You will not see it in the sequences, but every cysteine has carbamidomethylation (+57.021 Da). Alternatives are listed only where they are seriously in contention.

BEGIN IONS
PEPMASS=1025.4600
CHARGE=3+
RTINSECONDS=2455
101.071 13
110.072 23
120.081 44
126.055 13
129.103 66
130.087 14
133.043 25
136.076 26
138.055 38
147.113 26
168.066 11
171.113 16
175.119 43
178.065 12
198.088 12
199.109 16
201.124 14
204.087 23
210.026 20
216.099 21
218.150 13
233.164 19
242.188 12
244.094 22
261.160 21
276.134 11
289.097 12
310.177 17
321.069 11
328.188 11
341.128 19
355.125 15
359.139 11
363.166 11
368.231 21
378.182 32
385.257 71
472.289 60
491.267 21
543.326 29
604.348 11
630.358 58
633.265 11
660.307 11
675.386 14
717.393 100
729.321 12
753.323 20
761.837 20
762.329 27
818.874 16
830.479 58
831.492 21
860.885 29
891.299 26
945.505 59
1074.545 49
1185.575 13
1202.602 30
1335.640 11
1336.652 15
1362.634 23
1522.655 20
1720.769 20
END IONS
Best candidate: IFNTNSSFQDQAPTCCQEDLSSASPLR at M+1
How sure: 80%
Runners-up: something unlisted 20%
Observed mass: 3073.358 Da (M+1 peak)
Fragment assignments: y1 = 175.119; y3 = 385.257; y4 = 472.289; y5 = 543.326; y6 = 630.358; y7 = 717.393; y8 = 830.479; y9 = 945.505; y10 = 1074.545; y11 = 1202.602; y12 = 1362.634; y13 = 1522.655; y13^2+ = 761.837; y15 = 1720.769; y15^2+ = 860.885; b2 = 261.160; y3-NH3 = 368.231; y11-NH3 = 1185.575; y13-NH3^2+ = 753.323; a2 = 233.164; internal PT-CO = 171.113; internal NT-H2O = 198.088; internal PT = 199.109; internal LS = 201.124; internal NT = 216.099; internal QD = 244.094; internal FQ = 276.134; internal CQ = 289.097; internal CC = 321.069; internal PTC-H2O = 341.128; internal PTC = 359.139; internal FNT = 363.166; Imm-Q = 101.071; Imm-F = 120.081; Imm-C(cam) = 133.043

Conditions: The sample derives from Homo sapiens. The sample: material: ejaculated spermatozoa. The digestion used trypsin. Note that fragmentation was by HCD.